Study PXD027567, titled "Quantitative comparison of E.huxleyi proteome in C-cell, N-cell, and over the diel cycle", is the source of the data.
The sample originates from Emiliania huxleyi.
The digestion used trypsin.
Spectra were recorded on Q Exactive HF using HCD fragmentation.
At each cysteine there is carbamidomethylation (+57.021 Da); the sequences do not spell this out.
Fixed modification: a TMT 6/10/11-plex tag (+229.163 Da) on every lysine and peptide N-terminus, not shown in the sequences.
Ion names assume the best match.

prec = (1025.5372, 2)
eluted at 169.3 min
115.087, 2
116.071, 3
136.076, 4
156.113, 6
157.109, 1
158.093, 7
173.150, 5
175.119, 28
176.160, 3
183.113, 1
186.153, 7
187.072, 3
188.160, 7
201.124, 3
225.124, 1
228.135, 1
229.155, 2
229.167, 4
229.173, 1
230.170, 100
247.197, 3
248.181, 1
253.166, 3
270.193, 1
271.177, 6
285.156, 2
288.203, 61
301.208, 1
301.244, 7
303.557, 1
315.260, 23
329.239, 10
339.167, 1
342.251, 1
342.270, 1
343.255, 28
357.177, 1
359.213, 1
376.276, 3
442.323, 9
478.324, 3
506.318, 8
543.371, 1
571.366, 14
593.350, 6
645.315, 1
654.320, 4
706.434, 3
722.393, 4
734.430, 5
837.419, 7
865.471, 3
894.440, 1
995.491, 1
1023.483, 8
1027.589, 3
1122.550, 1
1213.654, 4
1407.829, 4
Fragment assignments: 136.076: Imm-Y; 157.109: y1-H2O; 158.093: y1-NH3; 175.119: y1; 187.072: internal GE; 228.135: internal VQ; 230.170: tag ion; 270.193: y2-H2O; 271.177: y2-NH3; 285.156: internal VNA; 288.203: y2; 315.260: a1; 343.255: b1; 357.177: internal QLD; 478.324: a2; 506.318: b2; 593.350: b3; 722.393: b4; 837.419: b5; 894.440: b6; 995.491: a7; 1023.483: b7; 1027.589: y9; 1122.550: b8; 1213.654: y11
First choice: IYSEDGEVNAVQLDIR - very strong, 99%
Modified residues: only the fixed ones
Calculated monoisotopic mass: 2049.0581 Da
Error: +0.8 ppm
Matched intensity: 72%
Measured neutral mass: 2049.060 Da
Order not fixed by the main ion series: N9-D14